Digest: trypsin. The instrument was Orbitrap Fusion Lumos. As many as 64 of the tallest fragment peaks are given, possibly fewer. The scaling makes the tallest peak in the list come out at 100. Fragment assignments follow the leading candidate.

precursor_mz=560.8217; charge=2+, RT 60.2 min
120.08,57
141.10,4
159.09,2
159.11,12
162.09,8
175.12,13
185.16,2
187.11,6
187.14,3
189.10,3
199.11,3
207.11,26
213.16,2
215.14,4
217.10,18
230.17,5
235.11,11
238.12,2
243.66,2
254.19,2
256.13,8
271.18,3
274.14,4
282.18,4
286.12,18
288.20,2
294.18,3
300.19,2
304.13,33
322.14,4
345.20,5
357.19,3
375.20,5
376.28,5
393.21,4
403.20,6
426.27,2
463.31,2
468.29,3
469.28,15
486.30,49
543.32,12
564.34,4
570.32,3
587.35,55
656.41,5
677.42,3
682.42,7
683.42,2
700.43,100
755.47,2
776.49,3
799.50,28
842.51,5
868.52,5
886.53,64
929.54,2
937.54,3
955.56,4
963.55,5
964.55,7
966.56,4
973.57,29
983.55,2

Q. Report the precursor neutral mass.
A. 1119.629 Da, calculated as (m/z − 1.00728) × 2.

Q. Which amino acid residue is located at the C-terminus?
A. It is arginine (R).

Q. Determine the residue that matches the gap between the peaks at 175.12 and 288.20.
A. The peaks are 113.08 apart, matching leucine or isoleucine (L/I) with residue mass 113.08.

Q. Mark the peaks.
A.
- y(1), 175.12
- y(2), 288.20
- y(4), 486.30
- y(5), 587.35
- y(5)++, 294.18
- y(6), 700.43
- y(7), 799.50
- y(8), 886.53
- y(9), 973.57
- b(2), 235.11
- b(3), 322.14
- y(2)-NH3, 271.18
- y(4)-H2O, 468.29
- y(4)-NH3, 469.28
- y(5)-NH3, 570.32
- y(6)-H2O, 682.42
- y(8)-H2O, 868.52
- y(9)-H2O, 955.56
- b(2)-H2O, 217.10
- b(3)-H2O, 304.13
- b(4)-H2O, 403.20
- a(2), 207.11
- internal SV-CO, 159.11
- internal VL-CO, 185.16
- internal SV, 187.11
- internal LT-CO, 187.14
- internal TP, 199.11
- internal VL, 213.16
- internal LT, 215.14
- internal SSV-H2O, 256.13
- internal SSV, 274.14
- internal SVL-H2O, 282.18
- internal SVL, 300.19
- F immonium, 120.08

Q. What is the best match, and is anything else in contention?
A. FSSVLTPTLR
Confidence: firm, 99%

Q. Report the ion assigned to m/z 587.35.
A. mz=587.35; ion=y(5); description=the last 5 residues (TPTLR), charge 1+

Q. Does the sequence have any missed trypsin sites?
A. None present.

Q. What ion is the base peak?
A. The ion y(6) gives the peak at m/z 700.43; it corresponds to the last 6 residues (LTPTLR), charge 1+.